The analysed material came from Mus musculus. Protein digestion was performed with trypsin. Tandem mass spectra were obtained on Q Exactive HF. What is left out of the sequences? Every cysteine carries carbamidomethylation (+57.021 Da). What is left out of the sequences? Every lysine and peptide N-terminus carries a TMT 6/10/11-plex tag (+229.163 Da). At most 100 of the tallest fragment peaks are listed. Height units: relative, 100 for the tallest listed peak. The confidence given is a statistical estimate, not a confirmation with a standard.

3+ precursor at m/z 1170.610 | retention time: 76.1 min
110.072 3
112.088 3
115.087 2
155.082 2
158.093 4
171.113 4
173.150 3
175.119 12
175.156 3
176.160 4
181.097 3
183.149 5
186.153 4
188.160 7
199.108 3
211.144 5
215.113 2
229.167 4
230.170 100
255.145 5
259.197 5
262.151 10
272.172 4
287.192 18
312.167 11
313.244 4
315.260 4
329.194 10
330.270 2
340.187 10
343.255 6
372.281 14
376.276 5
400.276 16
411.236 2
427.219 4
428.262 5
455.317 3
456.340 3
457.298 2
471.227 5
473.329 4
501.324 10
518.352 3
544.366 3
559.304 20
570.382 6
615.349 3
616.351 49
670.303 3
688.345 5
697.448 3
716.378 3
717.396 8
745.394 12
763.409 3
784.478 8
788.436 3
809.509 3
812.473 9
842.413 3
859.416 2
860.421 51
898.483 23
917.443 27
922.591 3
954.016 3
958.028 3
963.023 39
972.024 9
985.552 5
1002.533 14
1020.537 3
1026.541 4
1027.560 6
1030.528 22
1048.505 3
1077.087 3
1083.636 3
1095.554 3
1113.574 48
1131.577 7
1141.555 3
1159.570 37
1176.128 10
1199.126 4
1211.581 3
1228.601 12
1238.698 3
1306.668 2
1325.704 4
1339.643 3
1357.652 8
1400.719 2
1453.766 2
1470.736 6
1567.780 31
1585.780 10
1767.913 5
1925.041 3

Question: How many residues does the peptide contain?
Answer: Number of residues: 28.

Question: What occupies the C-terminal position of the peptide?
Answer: Arginine (R)

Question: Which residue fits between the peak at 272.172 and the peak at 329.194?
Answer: The peaks are 57.022 apart, matching glycine (G) with residue mass 57.021.

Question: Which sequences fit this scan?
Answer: GLTDEDGLEPTIDKPLEDSQPLEMVGPR (99%)

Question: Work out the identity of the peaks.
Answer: 112.088 = R-NH3 immonium; 155.082 = int GP; 158.093 = y(1)-NH3; 171.113 = int GL; 175.119 = y(1); 181.097 = int PT-H2O; 183.149 = int PL-CO; 199.108 = int PT; 211.144 = int PL; 230.170 = intact tag; 255.145 = y(2)-NH3; 259.197 = a(1); 272.172 = y(2); 287.192 = b(1); 312.167 = y(3)-NH3; 329.194 = y(3); 340.187 = int LEP; 372.281 = a(2); 400.276 = b(2); 411.236 = y(4)-NH3; 427.219 = int PTID; 428.262 = y(4); 455.317 = int KP; 471.227 = int PLEM; 473.329 = a(3); 501.324 = b(3); 559.304 = y(5); 616.351 = b(4); 670.303 = int PLEDSQ; 688.345 = y(6); 697.448 = int KPLE; 717.396 = a(5); 745.394 = b(5); 784.478 = int PTIDK; 842.413 = b(6)-H2O; 860.421 = b(6); 898.483 = y(8); 917.443 = b(7); 954.016 = y(15)-H2O^2; 963.023 = y(15)^2; 972.024 = b(14)^2; 1002.533 = a(8); 1026.541 = y(9); 1030.528 = b(8); 1077.087 = b(16)^2; 1095.554 = y(10)-H2O; 1113.574 = y(10); 1131.577 = a(9); 1141.555 = b(9)-H2O; 1159.570 = b(9); 1176.128 = y(19)^2; 1199.126 = b(18)^2; 1211.581 = y(11)-NH3; 1228.601 = y(11); 1306.668 = b(20)^2; 1325.704 = y(22)^2; 1567.780 = y(14); 1585.780 = b(13); 1925.041 = y(15)

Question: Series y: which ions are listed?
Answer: y1, y2, y3, y4, y5, y6, y8, y9, y10, y11, y14, y15, y19 and y22.

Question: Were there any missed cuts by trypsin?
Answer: The peptide contains none.

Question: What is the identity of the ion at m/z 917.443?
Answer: Ion b(7) is the peak at m/z 917.443: the first 7 residues (GLTDEDG), charge 1+.

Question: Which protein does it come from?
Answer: Inter-alpha-trypsin inhibitor heavy chain H1 (Itih1, Q61702), residues 610 to 637.